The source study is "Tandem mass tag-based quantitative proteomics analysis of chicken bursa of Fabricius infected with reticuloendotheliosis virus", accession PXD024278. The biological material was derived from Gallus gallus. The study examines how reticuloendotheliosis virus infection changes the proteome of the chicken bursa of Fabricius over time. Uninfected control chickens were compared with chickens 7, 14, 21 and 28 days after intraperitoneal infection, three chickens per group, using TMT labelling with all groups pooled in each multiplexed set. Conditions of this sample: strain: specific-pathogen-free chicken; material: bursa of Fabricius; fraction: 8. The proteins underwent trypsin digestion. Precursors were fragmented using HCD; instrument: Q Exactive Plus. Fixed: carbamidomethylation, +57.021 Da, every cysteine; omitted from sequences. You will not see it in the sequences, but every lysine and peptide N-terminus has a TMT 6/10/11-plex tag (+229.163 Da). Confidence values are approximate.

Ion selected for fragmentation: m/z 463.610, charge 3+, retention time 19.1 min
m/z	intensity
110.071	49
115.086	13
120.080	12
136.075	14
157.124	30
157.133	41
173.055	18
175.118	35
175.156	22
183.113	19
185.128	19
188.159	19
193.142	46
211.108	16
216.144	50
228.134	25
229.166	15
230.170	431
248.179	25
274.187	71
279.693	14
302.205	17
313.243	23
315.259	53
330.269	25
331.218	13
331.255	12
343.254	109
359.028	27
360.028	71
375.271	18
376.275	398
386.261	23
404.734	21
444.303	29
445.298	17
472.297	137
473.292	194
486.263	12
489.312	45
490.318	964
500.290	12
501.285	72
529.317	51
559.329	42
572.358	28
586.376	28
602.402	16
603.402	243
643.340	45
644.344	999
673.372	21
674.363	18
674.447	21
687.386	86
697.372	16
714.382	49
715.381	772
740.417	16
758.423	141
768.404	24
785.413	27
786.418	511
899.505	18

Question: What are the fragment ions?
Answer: internal AL-CO (157.13), internal GD (173.06), internal AL (185.13), internal LN (228.13), whole tag (230.17), y3++ (302.21), a1 (315.26), b1 (343.25), y1 (376.28), a2 (444.30), b2 (472.30), y2-NH3 (473.29), y2 (490.32), b3 (529.32), y3-NH3 (586.38), y3 (603.40), b4 (644.34), a5 (687.39), b5-H2O (697.37), b5 (715.38), a6 (758.42), b6-H2O (768.40), b6 (786.42), b7 (899.51)

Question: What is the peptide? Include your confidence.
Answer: LEGDAALNK (very strong, 99%)